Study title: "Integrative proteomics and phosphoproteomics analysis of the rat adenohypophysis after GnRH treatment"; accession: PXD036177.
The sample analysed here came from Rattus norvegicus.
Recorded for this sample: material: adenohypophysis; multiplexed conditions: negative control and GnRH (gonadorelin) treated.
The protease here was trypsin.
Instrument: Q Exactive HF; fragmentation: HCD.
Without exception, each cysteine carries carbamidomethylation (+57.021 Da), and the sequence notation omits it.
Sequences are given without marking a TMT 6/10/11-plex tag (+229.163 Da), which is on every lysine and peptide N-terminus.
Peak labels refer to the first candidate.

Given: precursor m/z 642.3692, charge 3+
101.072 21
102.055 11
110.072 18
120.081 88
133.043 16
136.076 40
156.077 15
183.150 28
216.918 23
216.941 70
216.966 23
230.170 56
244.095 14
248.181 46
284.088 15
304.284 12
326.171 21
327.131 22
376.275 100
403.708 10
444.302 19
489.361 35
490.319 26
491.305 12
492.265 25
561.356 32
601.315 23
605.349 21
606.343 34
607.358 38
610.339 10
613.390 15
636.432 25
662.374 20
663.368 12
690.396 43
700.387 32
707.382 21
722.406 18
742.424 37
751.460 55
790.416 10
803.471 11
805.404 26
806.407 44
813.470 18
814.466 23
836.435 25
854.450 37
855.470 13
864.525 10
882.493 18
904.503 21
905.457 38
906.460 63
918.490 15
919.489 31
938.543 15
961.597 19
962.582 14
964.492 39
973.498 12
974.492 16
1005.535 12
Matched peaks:
  376.275 y1 +K
  489.361 y2 +L
  636.432 y3 +F
  751.460 y4 +D
  864.525 y5 +I
  961.597 y6 +P
  444.302 b2 +TL
  607.358 b3 +Y
  722.406 b4 +N[Deamidated]
  836.435 b5 +N
  964.492 b6 +Q
  326.171 int(PID)
  101.072 imm. Q
  120.081 imm. F
  136.076 imm. Y
  230.170 intact tag
Likeliest peptide: TLYN[Deamidated]NQPIDFLK
P(correct): 80%
Other candidates: TLYNN[Deamidated]QPIDFLK (prob. 10%)
Protein match: Bleomycin hydrolase (Blmh, P70645)